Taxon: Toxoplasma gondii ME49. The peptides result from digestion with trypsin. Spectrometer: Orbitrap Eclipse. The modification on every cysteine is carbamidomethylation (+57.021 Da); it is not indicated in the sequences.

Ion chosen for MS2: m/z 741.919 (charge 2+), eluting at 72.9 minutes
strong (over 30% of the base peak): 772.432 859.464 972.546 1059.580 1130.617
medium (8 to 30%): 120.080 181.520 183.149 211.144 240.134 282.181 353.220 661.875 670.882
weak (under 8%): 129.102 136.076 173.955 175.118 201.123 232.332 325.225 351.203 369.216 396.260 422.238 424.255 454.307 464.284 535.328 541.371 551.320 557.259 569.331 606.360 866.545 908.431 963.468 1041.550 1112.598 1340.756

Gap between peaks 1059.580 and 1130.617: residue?
The gap amounts to 71.037; the matching residue is alanine (A) at residue mass 71.037.

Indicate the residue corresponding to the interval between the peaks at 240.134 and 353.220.
Gap of 113.086 observed, consistent with residue mass 113.084 for leucine or isoleucine (L/I).

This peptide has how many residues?
The peptide is 16 residues long.

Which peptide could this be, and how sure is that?
#1 AAPLASLSPAASALSR - 0.99

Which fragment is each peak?
- y1, 175.118
- PL-CO internal, 183.149
- SL internal, 201.123
- PL internal, 211.144
- b3, 240.134
- APL internal, 282.181
- a4, 325.225
- b4, 353.220
- PLAS internal, 369.216
- a5, 396.260
- b5, 424.255
- PLASLS internal, 569.331
- b7-H2O, 606.360
- y14-H2O 2+, 661.875
- y14 2+, 670.882
- y8, 772.432
- y9, 859.464
- y10, 972.546
- y11, 1059.580
- y12-H2O, 1112.598
- y12, 1130.617
- y14, 1340.756